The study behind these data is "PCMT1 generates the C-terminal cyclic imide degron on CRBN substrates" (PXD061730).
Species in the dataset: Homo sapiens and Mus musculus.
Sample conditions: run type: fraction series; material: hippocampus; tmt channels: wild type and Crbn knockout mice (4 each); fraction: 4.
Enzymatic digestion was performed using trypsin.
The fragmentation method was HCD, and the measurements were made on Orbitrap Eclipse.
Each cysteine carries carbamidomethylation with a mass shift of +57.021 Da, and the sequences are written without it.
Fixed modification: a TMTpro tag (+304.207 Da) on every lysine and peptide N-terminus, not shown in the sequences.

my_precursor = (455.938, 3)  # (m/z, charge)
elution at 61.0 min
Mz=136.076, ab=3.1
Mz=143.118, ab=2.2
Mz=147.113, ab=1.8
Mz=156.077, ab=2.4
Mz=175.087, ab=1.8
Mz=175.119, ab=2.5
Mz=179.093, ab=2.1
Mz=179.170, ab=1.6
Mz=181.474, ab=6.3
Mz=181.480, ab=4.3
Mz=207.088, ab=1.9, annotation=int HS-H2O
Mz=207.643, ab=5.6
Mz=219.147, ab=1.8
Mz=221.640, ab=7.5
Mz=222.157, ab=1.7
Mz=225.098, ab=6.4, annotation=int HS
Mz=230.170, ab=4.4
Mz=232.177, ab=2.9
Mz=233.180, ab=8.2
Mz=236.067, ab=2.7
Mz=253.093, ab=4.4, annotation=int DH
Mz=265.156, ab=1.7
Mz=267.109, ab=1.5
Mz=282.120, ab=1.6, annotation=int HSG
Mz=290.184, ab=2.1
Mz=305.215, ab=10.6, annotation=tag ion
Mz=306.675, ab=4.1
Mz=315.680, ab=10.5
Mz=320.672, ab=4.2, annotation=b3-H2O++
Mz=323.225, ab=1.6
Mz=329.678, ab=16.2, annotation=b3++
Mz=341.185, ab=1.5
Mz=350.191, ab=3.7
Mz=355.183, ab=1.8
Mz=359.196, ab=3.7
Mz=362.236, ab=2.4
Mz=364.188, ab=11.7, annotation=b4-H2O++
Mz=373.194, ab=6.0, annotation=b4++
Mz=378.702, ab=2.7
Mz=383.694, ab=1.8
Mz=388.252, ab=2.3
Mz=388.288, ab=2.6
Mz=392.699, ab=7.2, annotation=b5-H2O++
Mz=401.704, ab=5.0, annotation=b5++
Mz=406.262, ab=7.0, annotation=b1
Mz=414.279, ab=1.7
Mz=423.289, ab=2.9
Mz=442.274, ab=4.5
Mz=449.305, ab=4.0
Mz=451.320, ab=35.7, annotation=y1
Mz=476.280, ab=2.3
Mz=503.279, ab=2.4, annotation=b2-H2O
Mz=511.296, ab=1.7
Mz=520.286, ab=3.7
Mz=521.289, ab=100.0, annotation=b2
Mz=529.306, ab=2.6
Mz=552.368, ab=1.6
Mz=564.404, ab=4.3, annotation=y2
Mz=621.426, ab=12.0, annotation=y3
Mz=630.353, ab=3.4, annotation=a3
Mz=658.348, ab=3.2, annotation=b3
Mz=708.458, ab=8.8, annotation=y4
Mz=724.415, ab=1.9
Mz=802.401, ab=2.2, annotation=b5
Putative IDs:
1. TDHSGIK - firm
Modifications: only the fixed ones
Chemical formula: C47[13C]14H102N12[15N]4O18
Share of listed intensity explained: 66%
Backbone bonds with an ion: 6 of 6
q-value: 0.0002
Residues the ladder does not order: none